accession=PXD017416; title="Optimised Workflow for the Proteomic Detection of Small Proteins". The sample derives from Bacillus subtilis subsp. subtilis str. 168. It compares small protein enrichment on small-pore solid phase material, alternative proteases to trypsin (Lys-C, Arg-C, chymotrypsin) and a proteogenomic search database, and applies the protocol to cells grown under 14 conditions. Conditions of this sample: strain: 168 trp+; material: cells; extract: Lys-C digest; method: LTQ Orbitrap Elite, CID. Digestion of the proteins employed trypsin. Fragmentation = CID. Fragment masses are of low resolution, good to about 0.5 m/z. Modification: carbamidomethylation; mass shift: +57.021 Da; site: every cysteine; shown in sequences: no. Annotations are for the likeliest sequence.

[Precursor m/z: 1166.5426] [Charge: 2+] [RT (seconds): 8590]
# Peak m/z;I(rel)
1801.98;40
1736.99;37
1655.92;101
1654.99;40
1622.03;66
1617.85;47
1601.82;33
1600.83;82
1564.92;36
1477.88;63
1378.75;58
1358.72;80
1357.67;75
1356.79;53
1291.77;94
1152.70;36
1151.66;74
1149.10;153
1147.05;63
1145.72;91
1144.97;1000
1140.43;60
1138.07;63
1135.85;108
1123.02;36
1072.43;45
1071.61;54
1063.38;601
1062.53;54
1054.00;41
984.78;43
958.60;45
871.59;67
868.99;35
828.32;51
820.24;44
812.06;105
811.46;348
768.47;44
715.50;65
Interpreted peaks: [(715.50, "y7"), (871.59, "y8"), (984.78, "y9"), (1291.77, "y11"), (1477.88, "y12"), (1564.92, "y13"), (1622.03, "y14"), (811.46, "y14²⁺"), (1736.99, "y15"), (868.99, "y15²⁺"), (1063.38, "y18²⁺"), (768.47, "b6"), (1617.85, "b12"), (1801.98, "b14"), (1600.83, "b12-NH3"), (1601.82, "b12-NH3 13C")]
Ranking:
- [Carbamyl]-YFLEDGSWFCLRPSGTEPK: fairly confident, 85%
Modified residues: carbamylation on the N-terminus
Calculated monoisotopic mass: 2331.0630 Da
Precursor error: +3.3 ppm
Matched intensity: 40%
Cleavages seen: 10 of 18
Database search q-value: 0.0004
From protein: Phosphoglucomutase (pgcA, P18159)
Protein positions: 524-542
Measured neutral mass: 2331.071 Da